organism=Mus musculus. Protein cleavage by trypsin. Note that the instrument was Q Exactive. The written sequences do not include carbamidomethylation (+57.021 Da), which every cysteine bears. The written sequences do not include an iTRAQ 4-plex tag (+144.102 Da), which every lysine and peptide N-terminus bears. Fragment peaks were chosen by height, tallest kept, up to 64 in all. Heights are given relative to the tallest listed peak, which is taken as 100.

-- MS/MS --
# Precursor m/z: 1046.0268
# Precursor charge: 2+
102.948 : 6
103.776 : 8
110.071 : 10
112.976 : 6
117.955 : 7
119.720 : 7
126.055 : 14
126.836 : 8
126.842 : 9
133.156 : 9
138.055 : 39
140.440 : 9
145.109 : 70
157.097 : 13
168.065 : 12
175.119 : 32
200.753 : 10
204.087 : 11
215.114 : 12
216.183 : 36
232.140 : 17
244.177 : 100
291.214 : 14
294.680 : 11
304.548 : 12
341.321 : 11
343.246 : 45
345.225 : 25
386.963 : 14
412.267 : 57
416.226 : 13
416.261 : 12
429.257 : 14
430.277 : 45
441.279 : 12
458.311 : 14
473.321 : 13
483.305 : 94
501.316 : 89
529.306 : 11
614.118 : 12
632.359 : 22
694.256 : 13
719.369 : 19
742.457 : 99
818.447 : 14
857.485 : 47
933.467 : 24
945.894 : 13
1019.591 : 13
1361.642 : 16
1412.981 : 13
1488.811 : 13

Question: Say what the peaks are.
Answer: 244.177 (b(1)) | 742.457 (y(7)) | 483.305 (b(4)-H2O) | 501.316 (b(4)) | 145.109 (whole tag) | 412.267 (b(3)-H2O) | 857.485 (y(8)) | 430.277 (b(3)) | 343.246 (b(2)) | 216.183 (a(1)) | 175.119 (y(1)) | 345.225 (y(3)) | 632.359 (b(5)) | 232.140 (y(2)) | 458.311 (y(4)) | 157.097 (int(GV)) | 473.321 (a(4)) | 441.279 (y(4)-NH3) | 215.114 (y(2)-NH3)

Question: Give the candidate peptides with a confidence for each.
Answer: VVSAMVNCNDDQGVLLGR
Confidence: 0.99